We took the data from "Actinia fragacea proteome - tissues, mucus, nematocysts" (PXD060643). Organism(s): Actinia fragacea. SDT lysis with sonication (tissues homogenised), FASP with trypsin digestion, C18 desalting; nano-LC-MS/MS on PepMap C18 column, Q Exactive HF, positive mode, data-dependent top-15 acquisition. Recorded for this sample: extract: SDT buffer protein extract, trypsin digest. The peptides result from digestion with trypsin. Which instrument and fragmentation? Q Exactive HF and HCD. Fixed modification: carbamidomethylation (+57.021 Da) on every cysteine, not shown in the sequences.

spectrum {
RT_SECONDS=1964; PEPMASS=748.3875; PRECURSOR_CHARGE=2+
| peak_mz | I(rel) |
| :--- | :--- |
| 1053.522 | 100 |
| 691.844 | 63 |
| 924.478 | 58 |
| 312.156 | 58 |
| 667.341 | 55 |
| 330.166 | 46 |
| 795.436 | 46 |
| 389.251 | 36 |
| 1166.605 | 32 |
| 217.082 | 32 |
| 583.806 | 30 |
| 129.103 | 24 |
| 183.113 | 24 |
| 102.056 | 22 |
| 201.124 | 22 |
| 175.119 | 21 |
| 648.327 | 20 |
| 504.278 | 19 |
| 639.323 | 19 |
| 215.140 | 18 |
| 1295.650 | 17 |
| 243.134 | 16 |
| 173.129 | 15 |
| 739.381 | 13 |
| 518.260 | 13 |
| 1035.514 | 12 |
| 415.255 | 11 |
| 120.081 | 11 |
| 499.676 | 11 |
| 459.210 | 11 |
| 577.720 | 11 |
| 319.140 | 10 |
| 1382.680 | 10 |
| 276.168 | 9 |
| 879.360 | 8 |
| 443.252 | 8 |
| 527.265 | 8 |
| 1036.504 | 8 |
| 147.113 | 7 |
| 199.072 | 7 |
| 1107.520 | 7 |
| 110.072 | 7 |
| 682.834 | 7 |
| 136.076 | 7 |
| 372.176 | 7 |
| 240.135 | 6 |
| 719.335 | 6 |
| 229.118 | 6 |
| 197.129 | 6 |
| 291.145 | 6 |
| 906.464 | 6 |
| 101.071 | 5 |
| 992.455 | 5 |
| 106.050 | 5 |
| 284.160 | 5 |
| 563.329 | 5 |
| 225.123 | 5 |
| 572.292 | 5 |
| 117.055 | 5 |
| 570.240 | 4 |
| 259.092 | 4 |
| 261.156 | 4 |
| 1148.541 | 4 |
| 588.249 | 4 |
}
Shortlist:
#1 LSEIEEKYDLTR [almost certain]
Modified residues: none
Molecular formula: C65H106N16O24
Theoretical neutral mass: 1494.7566 Da
Error: +2.6 ppm
Matched intensity: 86%
Bonds covered: 11 of 11
Source protein: Major antigen-like (LOC116302485, A0A6P8ILG1)
Position in protein: 2611-2622
Observed mass: 1494.760 Da
Fragment annotation:
m/z 102.056: immonium E
m/z 136.076: immonium Y
m/z 173.129: a2
m/z 175.119: y1
m/z 183.113: b2-H2O
m/z 197.129: int LT-H2O
m/z 199.072: int SE-H2O
m/z 201.124: b2
m/z 215.140: int LT
m/z 217.082: int SE
m/z 225.123: int EI-H2O
m/z 229.118: int DL
m/z 243.134: int EI
m/z 259.092: int EE
m/z 276.168: y2
m/z 312.156: b3-H2O
m/z 330.166: b3
m/z 372.176: int EIE
m/z 389.251: y3
m/z 415.255: a4
m/z 443.252: b4
m/z 459.210: int SEIE
m/z 504.278: y4
m/z 518.260: y8-H2O++
m/z 527.265: y8++
m/z 572.292: b5
m/z 583.806: y9++
m/z 639.323: y10-H2O++
m/z 648.327: y10++
m/z 667.341: y5
m/z 682.834: y11-H2O++
m/z 691.844: y11++
m/z 739.381: p-H2O++
m/z 795.436: y6
m/z 906.464: y7-H2O
m/z 924.478: y7
m/z 1035.514: y8-H2O
m/z 1036.504: y8-NH3
m/z 1053.522: y8
m/z 1107.520: b9
m/z 1166.605: y9
m/z 1295.650: y10
m/z 1382.680: y11